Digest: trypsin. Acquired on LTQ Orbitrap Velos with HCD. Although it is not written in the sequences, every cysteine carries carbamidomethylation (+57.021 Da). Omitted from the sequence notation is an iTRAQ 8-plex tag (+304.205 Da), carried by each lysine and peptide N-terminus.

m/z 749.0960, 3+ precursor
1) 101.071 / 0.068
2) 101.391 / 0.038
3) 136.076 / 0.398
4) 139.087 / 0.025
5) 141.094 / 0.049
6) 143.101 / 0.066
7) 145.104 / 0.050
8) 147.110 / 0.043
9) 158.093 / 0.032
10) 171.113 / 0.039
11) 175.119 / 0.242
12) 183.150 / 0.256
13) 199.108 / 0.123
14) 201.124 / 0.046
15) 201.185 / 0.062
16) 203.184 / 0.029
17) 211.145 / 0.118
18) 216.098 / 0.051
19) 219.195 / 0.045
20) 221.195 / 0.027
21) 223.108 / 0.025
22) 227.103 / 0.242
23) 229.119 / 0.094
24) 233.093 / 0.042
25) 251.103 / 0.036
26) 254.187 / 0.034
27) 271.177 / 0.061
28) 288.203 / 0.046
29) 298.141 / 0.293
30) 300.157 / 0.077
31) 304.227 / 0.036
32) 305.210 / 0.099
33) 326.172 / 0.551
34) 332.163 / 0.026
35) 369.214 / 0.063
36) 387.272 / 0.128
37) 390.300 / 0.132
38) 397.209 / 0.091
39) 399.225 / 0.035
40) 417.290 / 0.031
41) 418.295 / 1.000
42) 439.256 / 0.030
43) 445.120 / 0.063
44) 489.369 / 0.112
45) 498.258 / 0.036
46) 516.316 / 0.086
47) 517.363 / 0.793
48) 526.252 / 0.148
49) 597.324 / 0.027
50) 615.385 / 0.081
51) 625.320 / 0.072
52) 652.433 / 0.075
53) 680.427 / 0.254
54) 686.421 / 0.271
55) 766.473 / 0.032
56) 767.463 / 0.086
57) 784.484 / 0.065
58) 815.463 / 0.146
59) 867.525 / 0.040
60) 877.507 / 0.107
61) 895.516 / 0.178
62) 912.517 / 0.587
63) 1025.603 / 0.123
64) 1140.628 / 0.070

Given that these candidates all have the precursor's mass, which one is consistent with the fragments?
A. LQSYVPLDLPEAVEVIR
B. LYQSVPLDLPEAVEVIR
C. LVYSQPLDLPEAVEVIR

Final answer: C, LVYSQPLDLPEAVEVIR. The counts of b and y ions that match are 12 for A, 12 for B and 15 for C.

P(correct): 0.99
Labelled peaks: b1 = 418.295, b2 = 517.363, y8 = 912.517, internal PLD = 326.172, immonium Y = 136.076, internal PEA = 298.141, y6 = 686.421, internal PL-CO = 183.150, b3 = 680.427, y1 = 175.119, internal PE = 227.103, b5 = 895.516, internal PEAVE = 526.252, y7 = 815.463, a1 = 390.300, y3 = 387.272, internal PE-CO = 199.108, y9 = 1025.603, internal PL = 211.145, a2 = 489.369, b5-H2O = 877.507, tag ion = 305.210, internal LD = 229.119, internal PEAV = 397.209, b4 = 767.463, y4 = 516.316, y5 = 615.385, internal EAV = 300.157, a3 = 652.433, internal PEAVEV = 625.320, y10 = 1140.628, immonium Q = 101.071, y2-NH3 = 271.177, internal SQ = 216.098, y2 = 288.203, internal LD-CO = 201.124, internal YS-H2O = 233.093, a5 = 867.525, internal AV = 171.113, internal YS = 251.103, internal AVEV = 399.225, y1-NH3 = 158.093, internal PLDL = 439.256, internal YS-CO = 223.108